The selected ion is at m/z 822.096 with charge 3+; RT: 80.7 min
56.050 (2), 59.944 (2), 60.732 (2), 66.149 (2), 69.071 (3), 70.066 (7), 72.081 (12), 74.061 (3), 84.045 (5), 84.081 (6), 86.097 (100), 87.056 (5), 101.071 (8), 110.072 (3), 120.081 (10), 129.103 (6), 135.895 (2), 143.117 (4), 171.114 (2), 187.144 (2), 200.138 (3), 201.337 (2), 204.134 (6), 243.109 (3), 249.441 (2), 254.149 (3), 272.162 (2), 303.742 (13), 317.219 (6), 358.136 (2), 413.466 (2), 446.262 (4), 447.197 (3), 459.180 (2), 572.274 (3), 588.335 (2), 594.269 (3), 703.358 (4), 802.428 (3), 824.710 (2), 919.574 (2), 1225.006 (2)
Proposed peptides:
1. FGQNFLTDQNILTGIVDAAELGK [90%]
Chemical formula: C110H174N28O36; Calculated mass: 2463.2646 Da; Bonds covered: 9 of 22; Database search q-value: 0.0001; Precursor neutral mass: 2463.266 Da
Fragment annotation: 72.081 imm(V); 74.061 y1++; 84.045 imm(E-H2O); 84.081 imm(K-NH3); 86.097 imm(L/I); 87.056 imm(N); 101.071 imm(Q); 120.081 imm(F); 129.103 y1-H2O; 143.117 int. GI-CO; 171.114 int. GI; 204.134 y2; 243.109 int. QN; 254.149 int. LTG-H2O; 272.162 int. LTG; 317.219 y3; 358.136 int. DQN; 446.262 y4; 447.197 b4; 459.180 int. TDQN; 588.335 y6; 594.269 b5; 703.358 y7; 802.428 y8

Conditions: The biological source of the sample is Fructobacillus tropaeoli. Experimental condition: strain: CRL 2034; material: cell-free extract; medium: MRSf; time: 24 h growth; extract: size-exclusion chromatography selenium peak fraction, trypsin digest. Enzymatic digestion was performed using trypsin. The mass spectrometer used was Q Exactive HF, with HCD as the fragmentation method.